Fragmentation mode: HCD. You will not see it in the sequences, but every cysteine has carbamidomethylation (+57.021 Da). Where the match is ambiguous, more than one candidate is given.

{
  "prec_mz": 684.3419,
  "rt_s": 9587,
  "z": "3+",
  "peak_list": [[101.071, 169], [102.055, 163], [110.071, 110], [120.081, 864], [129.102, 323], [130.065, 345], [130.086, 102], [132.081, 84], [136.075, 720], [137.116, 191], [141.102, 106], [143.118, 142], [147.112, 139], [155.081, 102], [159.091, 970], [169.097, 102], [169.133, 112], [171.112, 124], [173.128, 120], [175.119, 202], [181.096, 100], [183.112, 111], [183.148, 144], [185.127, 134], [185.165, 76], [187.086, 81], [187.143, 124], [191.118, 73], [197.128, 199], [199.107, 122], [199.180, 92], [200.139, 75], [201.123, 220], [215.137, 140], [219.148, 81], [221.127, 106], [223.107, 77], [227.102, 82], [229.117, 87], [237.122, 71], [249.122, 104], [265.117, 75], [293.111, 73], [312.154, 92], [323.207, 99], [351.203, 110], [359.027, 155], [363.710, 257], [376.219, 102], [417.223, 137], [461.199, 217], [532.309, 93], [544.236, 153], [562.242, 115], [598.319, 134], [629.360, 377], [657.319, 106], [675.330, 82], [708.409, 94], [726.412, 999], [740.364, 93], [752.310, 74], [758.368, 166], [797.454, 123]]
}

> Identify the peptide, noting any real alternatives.
PTFDTITYEWAPPGVTQK
Posterior probability: 0.99
Runners-up: n/a

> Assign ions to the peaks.
* 101.071 = immonium Q
* 102.055 = immonium E
* 120.081 = immonium F
* 129.102 = y1-18
* 130.086 = y1-17
* 136.075 = immonium Y
* 141.102 = int(AP-28)
* 147.112 = y1
* 155.081 = int(PG)
* 159.091 = immonium W
* 169.097 = int(AP)
* 171.112 = a2
* 173.128 = int(VT-28)
* 181.096 = b2-18
* 183.112 = int(VT-18)
* 187.143 = int(TI-28)
* 197.128 = int(TI-18)
* 199.107 = b2
* 201.123 = int(VT)
* 215.137 = int(TI)
* 221.127 = int(TF-28)
* 237.122 = int(TY-28)
* 249.122 = int(TF)
* 265.117 = int(TY)
* 293.111 = int(YE)
* 351.203 = int(PPGV)
* 363.710 = y7^2+
* 376.219 = y3
* 461.199 = b4
* 532.309 = y5
* 544.236 = b5-18
* 562.242 = b5
* 629.360 = y6
* 657.319 = b6-18
* 675.330 = b6
* 708.409 = y7-18
* 726.412 = y7
* 758.368 = b7-18
* 797.454 = y8

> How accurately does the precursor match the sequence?
The error is -0.4 ppm relative to the theoretical m/z of 684.3422.

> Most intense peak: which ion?
Peak at m/z 726.412, assigned y7: the last 7 residues (PPGVTQK), charge 1+.